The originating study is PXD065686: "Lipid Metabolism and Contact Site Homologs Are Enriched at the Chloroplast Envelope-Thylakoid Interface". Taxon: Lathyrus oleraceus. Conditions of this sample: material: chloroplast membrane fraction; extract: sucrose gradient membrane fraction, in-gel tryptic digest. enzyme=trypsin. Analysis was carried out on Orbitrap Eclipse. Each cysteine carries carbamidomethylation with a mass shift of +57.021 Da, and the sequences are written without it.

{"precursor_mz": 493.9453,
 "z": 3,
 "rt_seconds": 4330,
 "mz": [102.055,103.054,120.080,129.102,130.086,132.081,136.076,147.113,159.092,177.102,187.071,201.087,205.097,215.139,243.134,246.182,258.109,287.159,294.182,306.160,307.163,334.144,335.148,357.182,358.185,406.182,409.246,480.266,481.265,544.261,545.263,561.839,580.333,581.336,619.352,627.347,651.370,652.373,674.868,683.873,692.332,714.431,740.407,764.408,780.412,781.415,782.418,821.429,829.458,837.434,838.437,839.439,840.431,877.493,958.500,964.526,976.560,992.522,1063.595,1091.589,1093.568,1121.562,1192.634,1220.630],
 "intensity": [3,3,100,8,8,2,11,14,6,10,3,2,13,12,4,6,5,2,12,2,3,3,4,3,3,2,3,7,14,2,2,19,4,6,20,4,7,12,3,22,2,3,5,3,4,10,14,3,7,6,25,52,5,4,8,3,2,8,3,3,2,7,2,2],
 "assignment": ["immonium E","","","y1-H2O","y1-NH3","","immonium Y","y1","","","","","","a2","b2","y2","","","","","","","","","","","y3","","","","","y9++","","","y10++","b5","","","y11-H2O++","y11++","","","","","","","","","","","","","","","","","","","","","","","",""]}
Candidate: LEDLRIPYAYVK 99%
Modifications: none; Monoisotopic mass: 1478.8133 Da; Error: +0.5 ppm; Explained intensity: 25%; Bonds covered: 7 of 11; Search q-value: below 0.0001; Observed mass: 1478.814 Da; Residues whose order the peaks leave open: L4-R5, I6-A9